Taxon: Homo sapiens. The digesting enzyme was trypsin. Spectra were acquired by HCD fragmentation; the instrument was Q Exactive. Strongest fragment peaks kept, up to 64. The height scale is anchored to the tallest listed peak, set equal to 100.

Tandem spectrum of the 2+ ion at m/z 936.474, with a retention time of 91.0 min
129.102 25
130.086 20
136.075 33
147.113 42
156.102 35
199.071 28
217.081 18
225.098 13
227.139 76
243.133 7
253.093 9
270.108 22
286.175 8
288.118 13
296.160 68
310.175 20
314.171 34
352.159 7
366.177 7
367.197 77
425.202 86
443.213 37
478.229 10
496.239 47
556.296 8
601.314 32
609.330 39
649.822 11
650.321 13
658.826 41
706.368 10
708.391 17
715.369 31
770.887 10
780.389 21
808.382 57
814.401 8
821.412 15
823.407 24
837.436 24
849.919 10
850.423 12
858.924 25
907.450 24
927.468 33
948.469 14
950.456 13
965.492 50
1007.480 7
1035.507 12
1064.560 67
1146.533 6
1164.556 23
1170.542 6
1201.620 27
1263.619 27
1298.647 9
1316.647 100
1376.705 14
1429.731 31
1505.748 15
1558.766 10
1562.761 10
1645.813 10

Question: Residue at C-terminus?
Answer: K = lysine.

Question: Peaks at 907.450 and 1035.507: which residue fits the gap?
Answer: The distance between the peaks is 128.057, which fits the residue mass of glutamine (Q), 128.059.

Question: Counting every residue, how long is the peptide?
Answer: Residue count: 16.

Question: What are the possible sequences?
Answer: (ac)-LASELDHVQEVLEGYK, probability 90%

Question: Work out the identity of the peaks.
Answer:
147.11: y1 +K
310.18: y2 +Y
367.20: y3 +G
496.24: y4 +E
708.39: y6 +VL
837.44: y7 +E
965.49: y8 +Q
1064.56: y9 +V
1201.62: y10 +H
601.31: y10^2+
1316.65: y11 +D
658.83: y11^2+
1429.73: y12 +L
715.37: y12^2+
1558.77: y13 +E
1645.81: y14 +S
823.41: y14^2+
858.92: y15^2+ +A
156.10: b1 +(ac)-L
227.14: b2 +A
314.17: b3 +S
443.21: b4 +E
556.30: b5 +L
808.38: b7 +DH
907.45: b8 +V
1035.51: b9 +Q
1164.56: b10 +E
1263.62: b11 +V
1376.71: b12 +L
1505.75: b13 +E
1562.76: b14 +G
129.10: y1-18
130.09: y1-17
478.23: y4-18
948.47: y8-17
1298.65: y11-18
649.82: y11-18^2+
706.37: y12-18^2+
770.89: y13-18^2+
814.40: y14-18^2+
849.92: y15-18^2+
296.16: b3-18
425.20: b4-18
1146.53: b10-18
286.18: a3
780.39: a7
927.47: precursor-18^2+
199.07: internal SE-18
217.08: internal SE
225.10: internal DH-28
243.13: internal EL
253.09: internal DH
270.11: internal ASE-18
288.12: internal ASE
352.16: internal DHV
366.18: internal LDH
136.08: imm(Y)
650.32: y11-18^2+ iso1
850.42: y15-18^2+ iso1

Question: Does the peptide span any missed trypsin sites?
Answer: No, none.

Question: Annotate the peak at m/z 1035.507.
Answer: mz=1035.507; ion=b9; description=the first 9 residues (LASELDHVQ), charge 1+

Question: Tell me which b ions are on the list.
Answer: b1, b2, b3, b4, b5, b7, b8, b9, b10, b11, b12, b13 and b14.